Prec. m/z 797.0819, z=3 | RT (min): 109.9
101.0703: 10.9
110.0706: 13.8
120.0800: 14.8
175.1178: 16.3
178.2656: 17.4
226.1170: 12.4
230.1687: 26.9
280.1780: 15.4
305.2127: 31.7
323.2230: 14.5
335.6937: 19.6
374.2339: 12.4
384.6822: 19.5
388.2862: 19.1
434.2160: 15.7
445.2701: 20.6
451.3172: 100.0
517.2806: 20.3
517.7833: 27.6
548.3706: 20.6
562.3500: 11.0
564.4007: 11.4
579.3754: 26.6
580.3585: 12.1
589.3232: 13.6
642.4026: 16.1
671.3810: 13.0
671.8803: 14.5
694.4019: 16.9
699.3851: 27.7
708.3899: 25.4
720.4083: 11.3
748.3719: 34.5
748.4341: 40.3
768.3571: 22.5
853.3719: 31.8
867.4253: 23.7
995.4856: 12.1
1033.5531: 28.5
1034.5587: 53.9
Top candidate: [+304.2071]-AS[+79.9663]PQVQLFTPNGADQK[+304.2071] (fairly high)
Formula: C90[13C]14H168N23[15N]4O34P
Precursor mass error: -4.1 ppm
Neutral mass: 2388.224 Da
Assignments: imm(Q) (101.07); imm(F) (120.08); whole tag (305.21); b2-98 (445.27); y1 (451.32); y7(2+) (517.28); y2-17 (562.35); y2 (579.38); y3 (694.40); b4 (768.36); b5 (867.43); b6 (995.49); y7 (1033.55)

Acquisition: Sample details: fraction: 6. Enzymatic digestion was performed using trypsin. Fragmented by HCD.